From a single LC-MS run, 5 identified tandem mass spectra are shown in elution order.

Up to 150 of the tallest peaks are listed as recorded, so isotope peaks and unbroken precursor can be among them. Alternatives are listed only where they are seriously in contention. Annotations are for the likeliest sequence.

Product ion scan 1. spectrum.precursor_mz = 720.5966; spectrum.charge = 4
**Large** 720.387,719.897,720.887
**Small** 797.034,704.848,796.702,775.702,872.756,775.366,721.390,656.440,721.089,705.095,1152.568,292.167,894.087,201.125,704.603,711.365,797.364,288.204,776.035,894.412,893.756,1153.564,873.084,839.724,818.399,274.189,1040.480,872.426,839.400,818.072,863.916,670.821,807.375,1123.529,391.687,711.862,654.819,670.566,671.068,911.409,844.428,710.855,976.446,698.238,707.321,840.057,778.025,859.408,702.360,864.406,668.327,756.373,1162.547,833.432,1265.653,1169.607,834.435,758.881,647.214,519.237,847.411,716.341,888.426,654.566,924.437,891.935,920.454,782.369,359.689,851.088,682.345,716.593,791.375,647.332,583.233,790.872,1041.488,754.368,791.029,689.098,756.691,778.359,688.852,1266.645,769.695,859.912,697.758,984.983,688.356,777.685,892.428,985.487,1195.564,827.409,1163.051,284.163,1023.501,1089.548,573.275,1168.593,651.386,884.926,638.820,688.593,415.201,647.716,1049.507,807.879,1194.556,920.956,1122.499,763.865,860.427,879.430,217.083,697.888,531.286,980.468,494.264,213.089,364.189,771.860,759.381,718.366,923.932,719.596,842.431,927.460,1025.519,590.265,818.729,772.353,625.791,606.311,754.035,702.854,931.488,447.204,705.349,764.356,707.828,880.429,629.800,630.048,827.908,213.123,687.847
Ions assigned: y(4)+ = 583.233; y(6)+ = 782.369; y(6)++ = 391.687; y(7)+ = 911.409; y(13)++ = 790.872; y(14)++ = 859.408; y(14)+++ = 573.275; y(15)++ = 923.932; y(16)++ = 980.468; y(17)+++ = 707.321; y(19)+++ = 777.685; y(20)++ = 1194.556; y(20)+++ = 796.702; y(21)+++ = 839.400; y(21)++++ = 629.800; y(22)+++ = 893.756; y(22)++++ = 670.566; b(2)+ = 201.125; b(3)+ = 364.189; b(10)+ = 1162.547; b(13)++ = 771.860; b(14)++ = 807.375; b(15)++ = 863.916; b(16)++ = 920.454; b(17)++ = 984.983; b(18)++ = 1049.507; b(22)+++ = 864.406; y(4)-CH4SO+ = 519.237; y(5)-CH4SO+ = 647.332; y(6)-CH4SO+ = 718.366; y(6)-CH4SO++ = 359.689; y(7)-CH4SO+ = 847.411; y(7)-H2O++ = 447.204; y(9)-CH4SO+ = 1089.548; y(13)-CH4SO++ = 758.881; y(14)-CH4SO++ = 827.409; y(15)-CH4SO++ = 891.935; b(5)-H2O+ = 531.286; prec-NH3++++ = 716.341; y(21)++++ 13C = 630.048; y(22)++++ 13C = 670.821; y(22)++++ 13C2 = 671.068; prec-NH3++++ 13C = 716.593; y(13)-CH4SO++ 13C = 759.381; y(19)+++ 13C = 778.025; y(19)+++ 13C2 = 778.359; y(13)++ 13C = 791.375; y(20)+++ 13C = 797.034; y(20)+++ 13C2 = 797.364; b(14)++ 13C = 807.879; y(14)-CH4SO++ 13C = 827.908; y(14)++ 13C = 859.912; y(22)+++ 13C = 894.087; b(16)++ 13C = 920.956; y(15)++ 13C = 924.437; b(17)++ 13C = 985.487
Peptide call: TVYKGPNC(+57.02)IEHNEALLEEAKM(+15.99)M(+15.99)NR
Probability correct: 99%

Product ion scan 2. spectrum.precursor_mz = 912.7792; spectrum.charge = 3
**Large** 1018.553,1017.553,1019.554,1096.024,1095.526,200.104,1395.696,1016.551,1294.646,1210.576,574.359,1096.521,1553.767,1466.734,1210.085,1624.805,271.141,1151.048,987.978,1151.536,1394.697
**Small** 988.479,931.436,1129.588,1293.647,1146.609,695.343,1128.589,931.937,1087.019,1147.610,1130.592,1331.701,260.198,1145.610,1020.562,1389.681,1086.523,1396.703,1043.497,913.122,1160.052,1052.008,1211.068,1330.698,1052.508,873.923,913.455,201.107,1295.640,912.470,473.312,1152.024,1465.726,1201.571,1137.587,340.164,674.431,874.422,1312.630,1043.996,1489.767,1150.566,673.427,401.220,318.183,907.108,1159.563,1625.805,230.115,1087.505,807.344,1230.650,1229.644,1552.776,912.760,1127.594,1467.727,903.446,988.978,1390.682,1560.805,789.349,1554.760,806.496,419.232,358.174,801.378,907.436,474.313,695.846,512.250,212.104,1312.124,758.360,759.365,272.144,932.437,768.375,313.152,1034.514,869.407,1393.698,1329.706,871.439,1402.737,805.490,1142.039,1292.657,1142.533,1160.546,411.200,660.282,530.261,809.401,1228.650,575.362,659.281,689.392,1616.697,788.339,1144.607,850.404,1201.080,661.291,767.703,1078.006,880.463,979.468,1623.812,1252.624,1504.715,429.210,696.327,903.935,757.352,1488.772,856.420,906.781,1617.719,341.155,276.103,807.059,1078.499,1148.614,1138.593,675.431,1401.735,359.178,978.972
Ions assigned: y(5)+ = 574.359; y(6)+ = 689.392; y(9)+ = 1137.587; y(10)+ = 1252.624; y(11)+ = 1389.681; y(11)++ = 695.343; y(12)+ = 1504.715; y(13)++ = 809.401; y(14)++ = 873.923; y(15)++ = 931.436; y(16)++ = 987.978; y(17)++ = 1052.008; y(18)++ = 1095.526; y(19)++ = 1159.563; y(20)++ = 1210.085; y(20)+++ = 807.059; y(22)++ = 1312.124; b(3)+ = 318.183; b(4)+ = 419.232; y(16)-H2O++ = 978.972; y(17)-NH3++ = 1043.497; y(18)-H2O++ = 1086.523; y(19)-NH3++ = 1151.048; y(20)-H2O++ = 1201.080; y(20)-NH3++ = 1201.571; b(4)-H2O+ = 401.220; b(5)-NH3+ = 530.261; prec-H2O+++ = 906.781; y(5)+ 13C = 575.362; y(11)++ 13C = 695.846; y(14)++ 13C = 874.422; prec-H2O+++ 13C = 907.108; prec-H2O+++ 13C2 = 907.436; y(15)++ 13C = 931.937; y(15)++ 13C2 = 932.437; y(16)-H2O++ 13C = 979.468; y(16)++ 13C = 988.479; y(16)++ 13C2 = 988.978; y(17)-NH3++ 13C = 1043.996; y(17)++ 13C = 1052.508; y(18)-H2O++ 13C = 1087.019; y(18)++ 13C = 1096.024; y(18)++ 13C2 = 1096.521; y(9)+ 13C = 1138.593; y(20)++ 13C = 1210.576; y(20)++ 13C2 = 1211.068; y(22)++ 13C = 1312.630; y(11)+ 13C = 1390.682
Peptide call: LGFTQSQIDEIDHDYERDGLKEK
Probability correct: 99%

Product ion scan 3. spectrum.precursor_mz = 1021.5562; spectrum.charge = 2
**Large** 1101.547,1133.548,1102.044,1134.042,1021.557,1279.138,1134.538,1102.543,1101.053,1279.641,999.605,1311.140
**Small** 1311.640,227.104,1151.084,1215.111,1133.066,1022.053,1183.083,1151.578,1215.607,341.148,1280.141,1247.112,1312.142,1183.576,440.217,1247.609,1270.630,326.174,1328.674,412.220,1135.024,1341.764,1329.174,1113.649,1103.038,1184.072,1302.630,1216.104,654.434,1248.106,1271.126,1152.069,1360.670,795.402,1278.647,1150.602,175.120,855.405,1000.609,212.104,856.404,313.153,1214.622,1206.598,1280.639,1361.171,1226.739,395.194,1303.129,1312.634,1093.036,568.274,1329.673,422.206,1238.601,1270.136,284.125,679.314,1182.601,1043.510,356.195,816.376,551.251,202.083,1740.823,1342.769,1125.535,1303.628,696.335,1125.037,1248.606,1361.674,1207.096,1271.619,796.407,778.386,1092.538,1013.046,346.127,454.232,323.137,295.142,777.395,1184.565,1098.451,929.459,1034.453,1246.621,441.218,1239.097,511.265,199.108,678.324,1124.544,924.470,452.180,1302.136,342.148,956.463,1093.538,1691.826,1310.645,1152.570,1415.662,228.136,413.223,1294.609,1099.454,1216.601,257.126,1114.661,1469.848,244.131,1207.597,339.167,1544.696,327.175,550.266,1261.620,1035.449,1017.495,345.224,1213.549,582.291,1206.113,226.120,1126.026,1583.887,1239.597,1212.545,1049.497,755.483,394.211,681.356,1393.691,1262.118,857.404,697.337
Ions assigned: y(1)+ = 175.120; y(3)+ = 345.224; y(6)+ = 654.434; y(7)+ = 755.483; y(9)+ = 999.605; y(10)+ = 1113.649; y(11)+ = 1226.739; y(12)+ = 1341.764; y(13)+ = 1469.848; y(14)+ = 1583.887; b(3)+ = 346.127; b(7)+ = 816.376; b(8)+ = 929.459; b(9)+ = 1043.510; prec-NH3++ = 1013.046; prec++ = 1021.557; y(9)+ 13C = 1000.609; prec++ 13C = 1022.053; y(10)+ 13C = 1114.661; y(12)+ 13C = 1342.769
Peptide call: SEELNKDLNPFTPLVGIR
Probability correct: 90%

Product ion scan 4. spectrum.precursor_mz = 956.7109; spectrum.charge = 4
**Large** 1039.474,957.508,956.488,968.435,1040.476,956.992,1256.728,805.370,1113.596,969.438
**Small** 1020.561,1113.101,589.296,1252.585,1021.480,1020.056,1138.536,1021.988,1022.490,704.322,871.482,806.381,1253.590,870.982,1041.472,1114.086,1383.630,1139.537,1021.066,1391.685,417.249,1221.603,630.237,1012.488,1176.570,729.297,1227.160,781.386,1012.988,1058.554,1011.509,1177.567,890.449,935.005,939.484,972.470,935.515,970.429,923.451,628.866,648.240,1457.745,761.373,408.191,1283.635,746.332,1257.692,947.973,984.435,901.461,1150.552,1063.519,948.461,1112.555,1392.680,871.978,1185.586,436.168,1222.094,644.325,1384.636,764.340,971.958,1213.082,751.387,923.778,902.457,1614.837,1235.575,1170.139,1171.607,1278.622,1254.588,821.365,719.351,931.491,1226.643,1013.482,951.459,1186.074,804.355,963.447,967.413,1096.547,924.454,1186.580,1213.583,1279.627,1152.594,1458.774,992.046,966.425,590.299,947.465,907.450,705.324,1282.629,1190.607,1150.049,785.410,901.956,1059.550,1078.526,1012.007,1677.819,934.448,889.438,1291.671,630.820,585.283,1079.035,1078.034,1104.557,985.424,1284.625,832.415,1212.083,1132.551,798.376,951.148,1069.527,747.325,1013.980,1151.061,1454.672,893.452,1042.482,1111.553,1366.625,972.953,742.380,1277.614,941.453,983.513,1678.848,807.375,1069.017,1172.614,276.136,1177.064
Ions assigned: y(3)+ = 417.249; y(5)+ = 589.296; y(6)+ = 704.322; y(7)+ = 805.370; y(8)+ = 968.435; y(9)+ = 1039.474; y(10)+ = 1138.536; y(11)+ = 1252.585; y(12)+ = 1383.630; y(13)+ = 1454.672; y(18)++ = 941.453; y(26)+++ = 947.465; b(2)+ = 276.136; b(3)+ = 436.168; b(6)+ = 764.340; b(7)+ = 821.365; b(8)+ = 984.435; b(13)++ = 798.376; b(16)++ = 971.958; b(17)++ = 1021.480; b(18)++ = 1078.034; b(21)++ = 1185.586; y(11)-NH3+ = 1235.575; y(24)-NH3++ = 1283.635; b(5)-NH3+ = 648.240; b(6)-H2O+ = 746.332; b(6)-NH3+ = 747.325; b(8)-H2O+ = 966.425; b(8)-NH3+ = 967.413; b(16)-NH3++ = 963.447; b(17)-H2O++ = 1012.488; b(18)-H2O++ = 1069.017; b(19)-H2O++ = 1112.555; b(21)-H2O++ = 1176.570; b(22)-H2O++ = 1212.083; b(23)-H2O++ = 1277.614; y(5)+ 13C = 590.299; y(6)+ 13C = 705.324; y(8)+ 13C = 969.438; b(17)-H2O++ 13C = 1012.988; b(17)-H2O++ 13C2 = 1013.482; b(17)-H2O++ 13C3 = 1013.980; b(17)++ 13C = 1021.988; b(17)++ 13C2 = 1022.490; y(9)+ 13C = 1040.476; y(9)+ 13C2 = 1041.472; y(9)+ 13C3 = 1042.482; b(18)-H2O++ 13C = 1069.527; b(18)++ 13C = 1078.526; b(18)++ 13C2 = 1079.035; y(10)+ 13C = 1139.537; b(21)-H2O++ 13C = 1177.064; b(21)-H2O++ 13C2 = 1177.567; y(11)+ 13C = 1253.590; y(11)+ 13C2 = 1254.588; y(12)+ 13C = 1384.636
Peptide call: QFC(+57.02)QTVGYPC(+57.02)VVRPSYVLSGAAMNVAYTDGDLER
Probability correct: 99%

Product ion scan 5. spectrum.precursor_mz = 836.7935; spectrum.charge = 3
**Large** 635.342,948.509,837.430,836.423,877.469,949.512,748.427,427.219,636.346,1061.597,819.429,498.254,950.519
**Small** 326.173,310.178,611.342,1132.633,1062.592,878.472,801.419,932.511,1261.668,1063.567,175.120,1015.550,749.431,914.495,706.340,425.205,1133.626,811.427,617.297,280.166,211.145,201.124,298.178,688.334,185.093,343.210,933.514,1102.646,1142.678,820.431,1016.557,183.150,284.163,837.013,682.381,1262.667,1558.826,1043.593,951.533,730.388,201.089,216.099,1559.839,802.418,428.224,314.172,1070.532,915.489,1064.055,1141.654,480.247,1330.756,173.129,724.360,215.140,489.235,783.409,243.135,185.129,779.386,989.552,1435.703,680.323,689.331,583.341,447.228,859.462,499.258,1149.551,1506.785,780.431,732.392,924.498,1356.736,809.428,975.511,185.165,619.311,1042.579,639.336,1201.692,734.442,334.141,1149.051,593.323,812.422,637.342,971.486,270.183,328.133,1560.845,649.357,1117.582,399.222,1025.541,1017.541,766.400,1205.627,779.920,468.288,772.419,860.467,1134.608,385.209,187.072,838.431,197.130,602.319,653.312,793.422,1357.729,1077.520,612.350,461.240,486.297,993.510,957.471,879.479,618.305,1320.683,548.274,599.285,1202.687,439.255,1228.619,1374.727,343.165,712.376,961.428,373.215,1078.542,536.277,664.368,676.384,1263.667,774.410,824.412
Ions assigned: y(2)+ = 310.178; y(3)+ = 425.205; y(5)+ = 635.342; y(6)+ = 748.427; y(7)+ = 877.469; y(8)+ = 948.509; y(9)+ = 1061.597; y(10)+ = 1132.633; y(11)+ = 1261.668; y(14)+ = 1558.826; y(14)++ = 779.920; b(2)+ = 201.124; b(6)+ = 653.312; b(7)+ = 766.400; b(11)+ = 1134.608; y(7)-H2O+ = 859.462; y(9)-H2O+ = 1043.593; y(12)-H2O+ = 1356.736; b(3)-H2O+ = 284.163; b(4)-H2O+ = 447.228; b(8)-H2O+ = 819.429; b(9)-H2O+ = 932.511; a(2)+ = 173.129; internal IP-CO = 183.150; internal PS = 185.093; internal IA = 185.129; internal TI-H2O = 197.130; internal EA = 201.089; internal IP = 211.145; internal TI = 215.140; internal IE = 243.135; internal IPS-H2O = 280.166; internal IPS = 298.178; internal IEA = 314.172; internal PLD = 326.173; internal EAIA = 385.209; internal PSIE = 427.219; internal LPLD = 439.255; internal PLDY = 489.235; internal PSIEA = 498.254; internal PSIEAI = 611.342; internal PSIE 13C = 428.224; internal PSIEA 13C = 499.258; internal PSIEAI 13C = 612.350; y(5)+ 13C = 636.346; y(6)+ 13C = 749.431; b(8)-H2O+ 13C = 820.431; y(7)-H2O+ 13C = 860.467; y(7)+ 13C = 878.472; y(7)+ 13C2 = 879.479; b(9)-H2O+ 13C = 933.514; y(8)+ 13C = 949.512; y(8)+ 13C2 = 950.519; y(9)+ 13C = 1062.592; y(11)+ 13C = 1262.667; y(11)+ 13C2 = 1263.667; y(12)-H2O+ 13C = 1357.729; y(14)+ 13C = 1559.839; y(14)+ 13C2 = 1560.845
Peptide call: ISTYSTIAIPSIEAIAELPLDYK
Probability correct: 99%

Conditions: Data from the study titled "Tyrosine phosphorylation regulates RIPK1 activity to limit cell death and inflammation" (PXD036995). The sample material stems from Homo sapiens. The study asks how tyrosine phosphorylation of RIPK1 regulates TNF-induced cell death and inflammation. For the proteomics part, Flag-tagged human RIPK1 was overexpressed in HEK293T cells and immunoprecipitated to identify associated proteins, including candidate kinases, by LC-MS/MS of excised gel bands. Sample details: strain: HEK293T; material: cells; genotype: overexpression of Flag-tagged human RIPK1; treatment: anti-Flag pull-down of Flag-RIPK1; extract: anti-Flag immunoprecipitate, in-gel tryptic digest. Digest: trypsin. The mass spectrometer used was Orbitrap Fusion, with HCD as the fragmentation method.